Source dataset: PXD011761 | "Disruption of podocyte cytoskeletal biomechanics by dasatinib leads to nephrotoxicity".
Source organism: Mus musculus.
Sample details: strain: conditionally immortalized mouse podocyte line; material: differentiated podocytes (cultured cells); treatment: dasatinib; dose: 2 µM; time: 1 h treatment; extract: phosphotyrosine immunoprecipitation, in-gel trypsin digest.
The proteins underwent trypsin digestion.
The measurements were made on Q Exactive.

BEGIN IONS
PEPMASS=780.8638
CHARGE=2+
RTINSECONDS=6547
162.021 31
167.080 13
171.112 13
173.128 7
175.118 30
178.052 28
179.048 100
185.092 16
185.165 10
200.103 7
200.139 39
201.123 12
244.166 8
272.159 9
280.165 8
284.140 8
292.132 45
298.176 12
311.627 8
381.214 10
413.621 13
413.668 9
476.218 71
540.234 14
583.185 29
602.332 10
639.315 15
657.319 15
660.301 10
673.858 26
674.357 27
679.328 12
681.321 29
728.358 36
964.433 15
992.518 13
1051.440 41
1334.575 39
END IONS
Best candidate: AVTEGAQAVEEPSIC[+57.0215] (0.99)
Modifications: carbamidomethylation on C15
Chemical formula: C64H105N17O26S
Calculated monoisotopic mass: 1559.7137 Da
From protein: NADH-ubiquinone oxidoreductase 75 kDa subunit, mitochondrial (Ndufs1, Q91VD9)
Protein positions: 713-727
Neutral mass: 1559.713 Da
Order taken from the database: A1-V2, E4-Q7, V9-E11, P12-S13
Matched peaks: b2 at 171.112, y1 at 179.048, a3 at 244.166, b3 at 272.159, int. PSI-18 at 280.165, y2 at 292.132, int. PSI at 298.176, y4 at 476.218, b7-18 at 639.315, b7 at 657.319, b8 at 728.358